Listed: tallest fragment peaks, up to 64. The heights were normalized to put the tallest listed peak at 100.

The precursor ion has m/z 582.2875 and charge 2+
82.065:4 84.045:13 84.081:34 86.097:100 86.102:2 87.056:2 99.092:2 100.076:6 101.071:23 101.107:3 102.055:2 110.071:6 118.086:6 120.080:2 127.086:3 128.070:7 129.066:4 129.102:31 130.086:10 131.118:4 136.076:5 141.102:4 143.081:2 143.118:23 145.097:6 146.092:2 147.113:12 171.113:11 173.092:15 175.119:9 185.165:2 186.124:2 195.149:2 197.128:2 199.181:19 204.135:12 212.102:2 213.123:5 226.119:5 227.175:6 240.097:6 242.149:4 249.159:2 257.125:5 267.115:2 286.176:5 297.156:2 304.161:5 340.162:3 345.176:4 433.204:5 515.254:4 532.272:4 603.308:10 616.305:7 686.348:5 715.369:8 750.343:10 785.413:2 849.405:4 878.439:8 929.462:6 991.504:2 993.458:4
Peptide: GLGSVM[Oxidation]AVEER (almost certain)
Molecular formula: C47H82N14O18S
Theoretical neutral mass: 1162.5652 Da
Share of listed intensity explained: 41%
Bond coverage: 8 of 10
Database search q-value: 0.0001
Protein match: Alpha-mannosidase (MAN2B2, H0ZIJ5)
Location: 950-960
Taxon: Taeniopygia guttata
Observed mass: 1162.560 Da
Order not fixed by the main ion series: G1-L2, G3-S4
Ions assigned: {"immonium E-H2O": 84.05, "immonium L/I": 86.10, "immonium E": 102.06, "a2": 143.12, "b2": 171.11, "y1": 175.12, "b4-H2O": 297.16, "y2": 304.16, "y3": 433.20, "y4": 532.27, "y5": 603.31, "y6-CH4SO": 686.35, "y6": 750.34, "y7-CH4SO": 785.41, "y7": 849.41, "y9-CH4SO": 929.46, "y9": 993.46}

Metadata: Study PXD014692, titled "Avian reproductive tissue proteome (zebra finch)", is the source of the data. Species of origin: Taeniopygia guttata. Sample details: run type: fraction series; extract: RIPA buffer protein extract, SDS-PAGE in-gel tryptic digest. Protease for the digest: trypsin. Acquisition: HCD on Q Exactive.